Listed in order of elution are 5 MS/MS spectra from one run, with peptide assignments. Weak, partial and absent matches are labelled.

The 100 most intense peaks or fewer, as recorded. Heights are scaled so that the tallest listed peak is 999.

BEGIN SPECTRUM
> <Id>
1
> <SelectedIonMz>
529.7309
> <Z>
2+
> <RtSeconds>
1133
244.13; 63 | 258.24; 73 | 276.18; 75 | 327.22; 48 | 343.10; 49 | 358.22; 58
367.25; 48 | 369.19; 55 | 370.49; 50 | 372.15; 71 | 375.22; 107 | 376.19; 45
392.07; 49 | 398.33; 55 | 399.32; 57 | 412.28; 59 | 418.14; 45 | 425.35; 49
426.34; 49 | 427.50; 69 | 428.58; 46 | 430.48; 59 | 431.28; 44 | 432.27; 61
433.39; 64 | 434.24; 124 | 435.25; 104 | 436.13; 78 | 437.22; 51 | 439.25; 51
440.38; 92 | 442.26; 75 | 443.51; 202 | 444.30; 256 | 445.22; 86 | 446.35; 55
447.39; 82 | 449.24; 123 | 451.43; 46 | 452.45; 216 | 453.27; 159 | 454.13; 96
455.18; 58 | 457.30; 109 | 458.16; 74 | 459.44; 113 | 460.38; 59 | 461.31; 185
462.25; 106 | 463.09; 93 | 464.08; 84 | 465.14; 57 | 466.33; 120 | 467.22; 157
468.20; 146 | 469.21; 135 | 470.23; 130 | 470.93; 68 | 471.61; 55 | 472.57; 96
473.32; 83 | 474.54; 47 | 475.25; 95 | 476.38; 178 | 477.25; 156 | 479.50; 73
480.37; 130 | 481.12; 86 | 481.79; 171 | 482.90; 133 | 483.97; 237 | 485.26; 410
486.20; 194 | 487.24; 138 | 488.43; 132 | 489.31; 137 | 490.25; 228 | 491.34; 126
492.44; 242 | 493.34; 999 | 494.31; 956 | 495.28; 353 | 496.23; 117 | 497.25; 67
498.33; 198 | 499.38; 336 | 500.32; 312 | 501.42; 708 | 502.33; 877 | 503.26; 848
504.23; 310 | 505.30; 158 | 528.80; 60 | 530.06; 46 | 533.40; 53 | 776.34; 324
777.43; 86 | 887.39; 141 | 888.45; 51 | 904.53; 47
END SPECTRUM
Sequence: GPQY[Phospho]GTVEK
Assignment confidence: medium, 75%
Also possible: GPQYGT[Phospho]VEK (very low, 15%)
Precursor neutral mass: 1057.447 Da
Peak labels (top candidate): 276.18 (y2), 358.22 (y3-NH3), 375.22 (y3), 476.38 (y4), 501.42 (y8++), 533.40 (y5), 776.34 (y6), 777.43 (y6 isotope), 887.39 (y7-NH3), 888.45 (y7-NH3 isotope), 904.53 (y7)

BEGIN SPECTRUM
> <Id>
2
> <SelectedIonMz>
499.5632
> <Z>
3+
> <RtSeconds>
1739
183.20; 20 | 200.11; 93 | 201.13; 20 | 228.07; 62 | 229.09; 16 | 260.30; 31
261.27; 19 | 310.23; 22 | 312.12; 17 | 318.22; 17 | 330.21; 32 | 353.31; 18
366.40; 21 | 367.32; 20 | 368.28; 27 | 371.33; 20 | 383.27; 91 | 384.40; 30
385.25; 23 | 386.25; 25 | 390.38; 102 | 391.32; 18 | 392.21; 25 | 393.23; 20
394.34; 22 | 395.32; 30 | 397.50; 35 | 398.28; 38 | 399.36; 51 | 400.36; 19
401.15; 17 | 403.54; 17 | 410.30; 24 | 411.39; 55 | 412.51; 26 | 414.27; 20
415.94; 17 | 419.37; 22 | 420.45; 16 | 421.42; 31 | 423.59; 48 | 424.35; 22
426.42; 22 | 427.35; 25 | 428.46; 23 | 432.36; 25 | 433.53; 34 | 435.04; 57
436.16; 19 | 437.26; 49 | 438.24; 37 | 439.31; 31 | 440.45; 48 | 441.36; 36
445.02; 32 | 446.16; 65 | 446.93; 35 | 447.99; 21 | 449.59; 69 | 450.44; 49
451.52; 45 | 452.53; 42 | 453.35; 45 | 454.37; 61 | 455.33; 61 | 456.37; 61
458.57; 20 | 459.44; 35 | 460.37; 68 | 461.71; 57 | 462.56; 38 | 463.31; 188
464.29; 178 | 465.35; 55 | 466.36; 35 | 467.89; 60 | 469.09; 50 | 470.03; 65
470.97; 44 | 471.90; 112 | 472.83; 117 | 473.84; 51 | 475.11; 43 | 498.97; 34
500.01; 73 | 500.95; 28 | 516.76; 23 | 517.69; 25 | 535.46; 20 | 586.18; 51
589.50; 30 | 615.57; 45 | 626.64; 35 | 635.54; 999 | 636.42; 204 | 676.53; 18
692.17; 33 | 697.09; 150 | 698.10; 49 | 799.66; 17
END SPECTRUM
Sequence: NIVHNY[Phospho]SEAEIK
Assignment confidence: fairly high, 95%
Intensity explained: 22%; Precursor neutral mass: 1495.668 Da
Peak labels: 200.11 (a2), 228.07 (b2), 260.30 (y2), 635.54 (y10++)

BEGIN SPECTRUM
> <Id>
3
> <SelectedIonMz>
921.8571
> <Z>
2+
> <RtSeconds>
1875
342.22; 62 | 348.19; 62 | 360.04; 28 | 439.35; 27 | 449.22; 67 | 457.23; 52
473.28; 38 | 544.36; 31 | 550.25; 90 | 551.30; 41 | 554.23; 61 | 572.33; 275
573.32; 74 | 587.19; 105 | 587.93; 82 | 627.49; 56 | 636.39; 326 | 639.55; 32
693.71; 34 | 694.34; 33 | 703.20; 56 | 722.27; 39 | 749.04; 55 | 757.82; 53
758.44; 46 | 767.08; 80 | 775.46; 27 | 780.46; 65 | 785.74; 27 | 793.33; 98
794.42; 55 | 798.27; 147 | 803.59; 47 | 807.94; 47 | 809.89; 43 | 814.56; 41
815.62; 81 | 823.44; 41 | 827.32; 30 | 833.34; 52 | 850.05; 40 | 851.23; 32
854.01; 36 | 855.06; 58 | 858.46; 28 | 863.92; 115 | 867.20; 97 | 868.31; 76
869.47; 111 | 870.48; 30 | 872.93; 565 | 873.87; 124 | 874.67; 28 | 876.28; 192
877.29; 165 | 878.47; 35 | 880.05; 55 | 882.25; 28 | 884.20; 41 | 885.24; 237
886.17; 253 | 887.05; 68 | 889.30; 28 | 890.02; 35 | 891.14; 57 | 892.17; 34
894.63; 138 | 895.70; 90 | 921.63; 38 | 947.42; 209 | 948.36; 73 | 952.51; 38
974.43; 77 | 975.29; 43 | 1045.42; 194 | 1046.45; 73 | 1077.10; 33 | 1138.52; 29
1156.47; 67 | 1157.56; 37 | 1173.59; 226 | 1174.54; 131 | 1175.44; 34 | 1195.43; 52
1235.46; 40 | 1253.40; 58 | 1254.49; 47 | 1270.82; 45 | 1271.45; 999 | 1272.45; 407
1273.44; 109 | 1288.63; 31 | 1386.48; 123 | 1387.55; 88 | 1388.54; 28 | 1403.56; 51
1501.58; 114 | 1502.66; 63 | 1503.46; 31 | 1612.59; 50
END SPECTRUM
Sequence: VLEDDPEAT[Phospho]Y[Phospho]TTSGGK
Assignment confidence: fairly high, 90%
Intensity explained: 61%; Precursor neutral mass: 1841.700 Da
Peak labels: 342.22 (b3), 348.19 (y4), 439.35 (b4-H2O), 449.22 (y5), 457.23 (b4), 544.36 (a5), 550.25 (y6), 551.30 (y6 isotope), 554.23 (b5-H2O), 572.33 (b5), 573.32 (b5 isotope), 587.93 (y10++), 636.39 (y11++), 767.08 (y14-H3PO4++), 780.46 (b7-H2O), 793.33 (y7), 794.42 (y7 isotope), 798.27 (b7), 869.47 (b8), 870.48 (b8 isotope), 872.93 (p-H3PO4++), 876.28 (y8-H3PO4), 947.42 (y9-H3PO4), 948.36 (y9-H3PO4 isotope), 952.51 (b9-H3PO4), 974.43 (y8), 975.29 (y8 isotope), 1045.42 (y9), 1046.45 (y9 isotope), 1156.47 (y10-H2O), 1157.56 (y10-H2O isotope), 1173.59 (y11-H3PO4), 1195.43 (b10-H3PO4), 1271.45 (y11), 1272.45 (y11 isotope), 1288.63 (y12-H3PO4), 1386.48 (y12), 1387.55 (y12 isotope), 1403.56 (y13-H3PO4), 1501.58 (y13), 1502.66 (y13 isotope), 1612.59 (y14-H2O)

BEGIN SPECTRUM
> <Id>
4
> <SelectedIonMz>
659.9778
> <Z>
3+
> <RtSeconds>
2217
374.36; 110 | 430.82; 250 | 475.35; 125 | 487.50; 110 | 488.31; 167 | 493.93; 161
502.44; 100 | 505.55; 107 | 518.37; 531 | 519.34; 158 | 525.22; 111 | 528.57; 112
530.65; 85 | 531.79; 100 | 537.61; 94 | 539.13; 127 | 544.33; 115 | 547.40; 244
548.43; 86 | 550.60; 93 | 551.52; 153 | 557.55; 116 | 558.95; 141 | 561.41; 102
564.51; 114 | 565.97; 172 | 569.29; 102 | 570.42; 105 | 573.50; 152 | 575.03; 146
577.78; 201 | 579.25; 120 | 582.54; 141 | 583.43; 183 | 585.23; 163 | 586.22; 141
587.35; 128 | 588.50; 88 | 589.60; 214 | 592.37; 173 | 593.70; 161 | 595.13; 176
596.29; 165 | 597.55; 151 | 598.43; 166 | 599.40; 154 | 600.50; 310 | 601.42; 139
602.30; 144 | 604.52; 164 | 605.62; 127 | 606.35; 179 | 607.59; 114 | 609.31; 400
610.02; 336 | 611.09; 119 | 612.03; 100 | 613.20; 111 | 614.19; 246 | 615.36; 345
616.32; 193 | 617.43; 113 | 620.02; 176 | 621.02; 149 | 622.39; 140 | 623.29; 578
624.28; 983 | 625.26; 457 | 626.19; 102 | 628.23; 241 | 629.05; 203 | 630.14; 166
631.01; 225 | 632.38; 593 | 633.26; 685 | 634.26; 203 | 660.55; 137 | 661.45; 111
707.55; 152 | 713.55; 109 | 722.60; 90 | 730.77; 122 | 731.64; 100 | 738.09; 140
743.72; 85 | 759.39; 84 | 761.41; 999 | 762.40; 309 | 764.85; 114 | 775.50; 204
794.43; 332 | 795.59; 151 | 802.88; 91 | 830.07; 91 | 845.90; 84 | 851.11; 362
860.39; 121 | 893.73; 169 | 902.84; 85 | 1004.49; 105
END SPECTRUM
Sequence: RNYILDQTNVY[Phospho]GSAQR
Assignment confidence: high, 99%
Intensity explained: 19%; Precursor neutral mass: 1976.912 Da
Peak labels: 374.36 (y3), 518.37 (y5), 519.34 (y5 isotope), 547.40 (b4), 548.43 (b4 isotope), 600.50 (b10-H2O++), 609.31 (b10++), 759.39 (b12++), 761.41 (y6), 762.40 (y6 isotope), 775.50 (b6), 860.39 (y7), 1004.49 (b8)

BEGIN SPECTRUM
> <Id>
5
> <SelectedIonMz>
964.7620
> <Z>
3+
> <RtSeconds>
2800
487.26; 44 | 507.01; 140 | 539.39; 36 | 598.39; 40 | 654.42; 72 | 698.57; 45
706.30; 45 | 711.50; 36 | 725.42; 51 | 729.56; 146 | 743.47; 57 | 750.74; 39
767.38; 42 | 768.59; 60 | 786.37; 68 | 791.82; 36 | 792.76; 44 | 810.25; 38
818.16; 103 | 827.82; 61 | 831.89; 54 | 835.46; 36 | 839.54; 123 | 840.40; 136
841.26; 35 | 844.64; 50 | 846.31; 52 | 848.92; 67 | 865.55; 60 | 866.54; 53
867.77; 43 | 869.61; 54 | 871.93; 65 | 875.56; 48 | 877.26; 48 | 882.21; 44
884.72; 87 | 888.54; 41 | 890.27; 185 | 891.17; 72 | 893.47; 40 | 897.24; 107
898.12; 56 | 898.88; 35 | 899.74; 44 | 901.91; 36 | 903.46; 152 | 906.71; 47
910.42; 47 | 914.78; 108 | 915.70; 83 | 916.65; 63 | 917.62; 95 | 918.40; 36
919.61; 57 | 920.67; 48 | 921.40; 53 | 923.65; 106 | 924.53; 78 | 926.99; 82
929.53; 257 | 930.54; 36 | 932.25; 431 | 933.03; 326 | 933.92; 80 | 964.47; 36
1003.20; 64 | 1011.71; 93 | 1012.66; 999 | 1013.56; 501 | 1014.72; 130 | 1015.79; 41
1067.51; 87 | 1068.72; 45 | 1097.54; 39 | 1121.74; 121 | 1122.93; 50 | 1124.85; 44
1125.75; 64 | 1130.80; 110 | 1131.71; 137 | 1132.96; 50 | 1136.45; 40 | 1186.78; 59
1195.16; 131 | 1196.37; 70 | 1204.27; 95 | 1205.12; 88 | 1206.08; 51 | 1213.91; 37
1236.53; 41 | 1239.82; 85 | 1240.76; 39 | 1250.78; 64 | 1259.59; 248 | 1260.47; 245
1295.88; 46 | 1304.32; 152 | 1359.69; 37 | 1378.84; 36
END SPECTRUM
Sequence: ANTAQEQQY[Phospho]GSHEENLPADLEALQR
Assignment confidence: fairly high, 95%
Intensity explained: 35%; Precursor neutral mass: 2891.264 Da
Peak labels: 487.26 (y4), 507.01 (y9++), 729.56 (y6), 743.47 (b7), 818.16 (y14++), 884.72 (b15++), 890.27 (y16++), 903.46 (y23+++), 932.25 (b16-H2O++ or b16-NH3++), 1011.71 (y17++), 1012.66 (y9), 1013.56 (y9 isotope), 1125.75 (y10), 1204.27 (y20++), 1239.82 (y11), 1240.76 (y11 isotope)

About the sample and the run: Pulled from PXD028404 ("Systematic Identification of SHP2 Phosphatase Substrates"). Sample from Homo sapiens. EGF-stimulated HEK293 cells; tryptic digestion; phosphopeptides enriched by PolyMAC after immunoprecipitation, or by PT66 pY antibody plus PolyMAC for global analysis; LC-MS/MS on LTQ Orbitrap Velos; Proteome Discoverer 2.2. Proteolytic enzyme: trypsin. Spectra were recorded on LTQ Orbitrap Velos using CID fragmentation. Expect fragment mass errors of up to 0.5 m/z.